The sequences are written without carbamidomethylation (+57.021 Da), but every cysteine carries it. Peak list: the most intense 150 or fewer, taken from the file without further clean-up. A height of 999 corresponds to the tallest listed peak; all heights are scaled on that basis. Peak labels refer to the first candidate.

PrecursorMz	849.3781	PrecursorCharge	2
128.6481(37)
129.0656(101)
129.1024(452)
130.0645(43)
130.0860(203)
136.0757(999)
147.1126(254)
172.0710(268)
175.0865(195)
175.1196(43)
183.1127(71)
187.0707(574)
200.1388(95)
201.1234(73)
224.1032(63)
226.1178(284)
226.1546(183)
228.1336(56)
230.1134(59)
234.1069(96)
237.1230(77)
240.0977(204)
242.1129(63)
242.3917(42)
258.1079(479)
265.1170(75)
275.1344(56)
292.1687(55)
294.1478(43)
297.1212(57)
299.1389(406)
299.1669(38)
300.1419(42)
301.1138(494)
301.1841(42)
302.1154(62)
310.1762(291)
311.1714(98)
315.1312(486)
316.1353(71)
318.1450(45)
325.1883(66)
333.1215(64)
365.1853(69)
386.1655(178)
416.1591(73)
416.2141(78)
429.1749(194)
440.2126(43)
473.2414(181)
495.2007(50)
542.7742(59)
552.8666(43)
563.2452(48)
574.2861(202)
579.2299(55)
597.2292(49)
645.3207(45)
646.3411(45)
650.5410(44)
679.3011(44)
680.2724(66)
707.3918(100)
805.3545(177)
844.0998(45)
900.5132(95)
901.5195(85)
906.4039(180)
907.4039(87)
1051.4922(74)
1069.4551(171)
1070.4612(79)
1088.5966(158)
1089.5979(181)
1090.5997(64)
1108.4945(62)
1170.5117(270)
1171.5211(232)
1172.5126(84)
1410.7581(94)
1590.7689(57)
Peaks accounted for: 147.1126 -> y(1); 310.1762 -> y(2); 473.2414 -> y(3); 574.2861 -> y(4); 645.3207 -> y(5); 805.3545 -> y(6); 906.4039 -> y(7); 1069.4551 -> y(8); 1170.5117 -> y(9); 172.0710 -> b(2); 301.1138 -> b(3); 429.1749 -> b(4); 129.1024 -> y(1)-H2O; 130.0860 -> y(1)-NH3; 297.1212 -> int GEQ-H2O; 315.1312 -> int GEQ; 333.1215 -> int TCA; 136.0757 -> Y immonium; 302.1154 -> b(3) iso1; 316.1353 -> int GEQ iso1; 907.4039 -> y(7) iso1; 1070.4612 -> y(8) iso1; 1171.5211 -> y(9) iso1
Peptide: [Carbamyl]-AGEQVTYTCATYYK (very strong)
Modifications: carbamylation on the N-terminus; Elemental formula: C74H108N18O26S; Calculated mass: 1696.7403 Da; Precursor error: +0.8 ppm; Bond coverage: 12 of 13; Protein match: Complement factor H (CFH, P08603); Protein positions: 1010-1023; Species: Homo sapiens

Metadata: Source species: Homo sapiens. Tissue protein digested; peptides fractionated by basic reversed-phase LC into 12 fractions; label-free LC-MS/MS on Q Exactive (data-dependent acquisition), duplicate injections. Sample conditions: material: lung tissue; clinical group: adjacent non-tumor lung; method: label-free LC-MS/MS, Q Exactive, basic reversed-phase fractionation; fraction: bRPLC fraction 07. Digestion: trypsin. Fragmentation was carried out by HCD.